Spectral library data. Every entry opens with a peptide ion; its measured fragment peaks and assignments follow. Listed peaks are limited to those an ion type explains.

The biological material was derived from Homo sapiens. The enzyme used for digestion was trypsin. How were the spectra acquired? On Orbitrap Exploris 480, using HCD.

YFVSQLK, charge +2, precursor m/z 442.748
120.081	31	immonium F
129.102	12	y1-H2O
130.086	6	y1-NH3
136.076	100	immonium Y
147.113	8	y1
216.098	8	internal SQ
260.197	10	y2
283.144	40	a2
297.156	6	internal VSQ-H2O
311.139	7	b2
315.167	9	internal VSQ
329.183	4	internal SQL
388.255	4	y3
475.288	19	y4
556.344	2	y5-H2O
574.356	35	y5
721.426	18	y6
ID confidence: 99%